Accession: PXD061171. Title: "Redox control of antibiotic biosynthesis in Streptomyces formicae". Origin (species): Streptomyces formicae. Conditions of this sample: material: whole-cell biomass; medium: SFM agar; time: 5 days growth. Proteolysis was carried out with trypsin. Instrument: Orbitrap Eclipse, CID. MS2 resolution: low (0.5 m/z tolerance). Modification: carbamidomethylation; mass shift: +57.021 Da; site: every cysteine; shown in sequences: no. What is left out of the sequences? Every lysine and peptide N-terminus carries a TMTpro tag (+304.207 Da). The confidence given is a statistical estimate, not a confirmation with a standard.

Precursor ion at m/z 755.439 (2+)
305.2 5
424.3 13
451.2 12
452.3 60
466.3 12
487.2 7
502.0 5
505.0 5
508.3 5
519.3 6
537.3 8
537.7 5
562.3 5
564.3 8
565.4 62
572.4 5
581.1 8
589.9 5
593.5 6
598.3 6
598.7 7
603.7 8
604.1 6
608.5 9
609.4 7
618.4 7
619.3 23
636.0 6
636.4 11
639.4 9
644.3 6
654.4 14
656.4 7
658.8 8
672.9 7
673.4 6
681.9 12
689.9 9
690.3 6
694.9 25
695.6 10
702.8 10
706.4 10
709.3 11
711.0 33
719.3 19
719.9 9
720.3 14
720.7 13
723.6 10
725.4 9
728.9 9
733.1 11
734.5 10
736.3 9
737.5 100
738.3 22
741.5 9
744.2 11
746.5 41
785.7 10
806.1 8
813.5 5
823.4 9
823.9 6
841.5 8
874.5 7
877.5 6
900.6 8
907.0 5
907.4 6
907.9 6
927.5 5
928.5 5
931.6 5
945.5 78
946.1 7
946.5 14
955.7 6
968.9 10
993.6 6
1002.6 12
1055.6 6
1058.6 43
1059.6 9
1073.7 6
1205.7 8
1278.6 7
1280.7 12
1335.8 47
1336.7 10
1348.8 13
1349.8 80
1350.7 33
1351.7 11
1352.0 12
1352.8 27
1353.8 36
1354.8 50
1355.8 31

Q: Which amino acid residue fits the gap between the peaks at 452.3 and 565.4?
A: The separation is 113.1, consistent with leucine or isoleucine (L/I) at residue mass 113.1.

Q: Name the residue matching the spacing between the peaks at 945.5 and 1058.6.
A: The step is 113.1; leucine or isoleucine (L/I) has residue mass 113.1 and matches it.

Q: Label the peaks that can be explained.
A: 424.3 -> a1 | 452.3 -> b1 | 508.3 -> y4 | 562.3 -> y5-NH3 | 565.4 -> b2 | 618.4 -> y6-H2O | 619.3 -> y6-NH3 | 636.4 -> y6 | 746.5 -> precursor-H2O²⁺ | 874.5 -> b5 | 927.5 -> y9-H2O | 931.6 -> b6 | 945.5 -> y9 | 1002.6 -> b7 | 1058.6 -> y10 | 1059.6 -> y10 iso1 | 1073.7 -> b8 | 1335.8 -> b10 | 1336.7 -> b10 iso1

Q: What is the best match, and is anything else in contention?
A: FLPVLGAAFDR
P(correct): 0.99